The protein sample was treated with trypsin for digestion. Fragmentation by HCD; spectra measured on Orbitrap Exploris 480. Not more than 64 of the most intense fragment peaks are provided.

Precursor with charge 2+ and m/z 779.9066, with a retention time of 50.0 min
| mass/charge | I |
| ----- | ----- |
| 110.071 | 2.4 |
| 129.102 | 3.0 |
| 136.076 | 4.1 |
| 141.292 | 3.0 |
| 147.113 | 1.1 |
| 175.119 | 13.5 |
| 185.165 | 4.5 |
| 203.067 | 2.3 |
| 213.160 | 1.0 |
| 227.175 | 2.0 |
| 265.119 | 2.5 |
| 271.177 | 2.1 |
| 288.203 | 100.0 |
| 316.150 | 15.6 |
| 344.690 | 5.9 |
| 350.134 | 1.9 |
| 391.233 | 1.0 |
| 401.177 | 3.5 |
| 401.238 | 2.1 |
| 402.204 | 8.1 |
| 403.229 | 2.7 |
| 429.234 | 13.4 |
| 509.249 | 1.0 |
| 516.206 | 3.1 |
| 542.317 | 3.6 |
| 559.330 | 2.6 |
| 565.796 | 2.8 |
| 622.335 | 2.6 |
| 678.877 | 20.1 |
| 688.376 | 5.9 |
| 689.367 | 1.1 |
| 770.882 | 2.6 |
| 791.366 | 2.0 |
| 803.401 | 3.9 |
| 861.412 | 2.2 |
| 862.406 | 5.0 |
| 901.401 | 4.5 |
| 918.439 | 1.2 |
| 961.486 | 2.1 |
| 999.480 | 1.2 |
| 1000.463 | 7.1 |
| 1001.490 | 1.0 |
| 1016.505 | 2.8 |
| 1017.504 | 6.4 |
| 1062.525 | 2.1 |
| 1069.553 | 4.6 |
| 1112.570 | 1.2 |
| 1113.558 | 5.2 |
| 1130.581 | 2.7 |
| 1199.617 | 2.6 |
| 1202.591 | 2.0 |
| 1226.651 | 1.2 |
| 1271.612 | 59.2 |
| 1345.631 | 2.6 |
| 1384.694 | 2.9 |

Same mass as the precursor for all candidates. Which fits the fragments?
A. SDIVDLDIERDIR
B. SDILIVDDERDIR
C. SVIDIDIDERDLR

Final answer: B, SDILIVDDERDIR. b and y ions matched: 12 for A, 19 for B and 9 for C.

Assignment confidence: 99%
Peak labels: {"y2": 288.203, "b11": 1271.612, "y11++": 678.877, "b3": 316.150, "y1": 175.119, "b4": 429.234, "y6++": 402.204, "y8-NH3": 1000.463, "y8": 1017.504, "y5": 688.376, "y9-NH3": 1113.558, "int(IV-CO)": 185.165, "y7-NH3": 901.401, "y6": 803.401, "b5": 542.317, "int(DER)": 401.177, "int(DDER)": 516.206, "b12": 1384.694, "y9++": 565.796, "y3": 403.229, "y9": 1130.581, "y4": 559.330, "y10++": 622.335, "b2": 203.067, "y2-NH3": 271.177, "a4": 401.238, "int(IL)": 227.175, "y8-H2O": 999.480, "y9-H2O": 1112.570, "y8++": 509.249, "int(IV)": 213.160}